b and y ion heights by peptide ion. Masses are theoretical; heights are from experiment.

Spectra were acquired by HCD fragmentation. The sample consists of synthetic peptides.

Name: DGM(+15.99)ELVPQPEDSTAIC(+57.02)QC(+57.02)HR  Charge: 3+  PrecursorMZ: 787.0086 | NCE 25
[1473.6210,90] <y12>
[1132.4987,20] <y9>
[1020.4673,40] <y17^2+>
[955.9460,40] <y16^2+>
[944.4189,20] <y7>
[899.4040,270] <y15^2+>
[849.8698,999] <y14^2+>
[801.3434,10] <y13^2+>
[760.2977,40] <y5>
[737.3141,280] <y12^2+>
[661.2861,110] <b6>
[562.2177,130] <b5>
[449.1337,80] <b4>
[320.0911,50] <b3>
[175.1190,10] <y1>

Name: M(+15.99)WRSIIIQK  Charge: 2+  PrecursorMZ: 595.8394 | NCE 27
[1044.5659,538] <b8>
[916.5073,999] <b7>
[803.4233,692] <b6>
[690.3392,154] <b5>
[458.7573,77] <b7^2+>
[402.2153,154] <b6^2+>
[388.2554,230] <y3>
[275.1714,384] <y2>
[147.1128,307] <y1>

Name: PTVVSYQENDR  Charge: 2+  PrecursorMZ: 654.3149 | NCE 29
[1210.5698,240] <y10>
[1109.5222,420] <y9>
[1010.4537,819] <y8>
[911.3854,999] <y7>
[824.3533,330] <y6>
[661.2900,170] <y5>
[533.2314,100] <y4>
[484.2766,50] <b5>
[404.1888,50] <y3>
[397.2445,190] <b4>
[298.1761,569] <b3>
[199.1077,480] <b2>
[175.1190,150] <y1>

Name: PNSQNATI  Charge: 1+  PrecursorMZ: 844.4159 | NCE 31
[713.3213,298] <b7>
[612.2736,999] <b6>
[541.2365,680] <b5>
[427.1936,924] <b4>
[299.1350,935] <b3>
[233.1496,255] <y2>
[212.1030,946] <b2>

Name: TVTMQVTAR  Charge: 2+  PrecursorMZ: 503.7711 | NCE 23
[806.4189,999] <y7>
[705.3712,140] <y6>
[660.3385,10] <b6>
[574.3307,200] <y5>
[561.2701,20] <b5>
[453.2473,20] <y8^2+>
[446.2722,90] <y4>
[403.7131,170] <y7^2+>
[353.1892,20] <y6^2+>
[347.2037,60] <y3>
[302.1711,100] <b3>
[287.6690,10] <y5^2+>
[246.1561,20] <y2>
[201.1234,370] <b2>
[175.1190,20] <y1>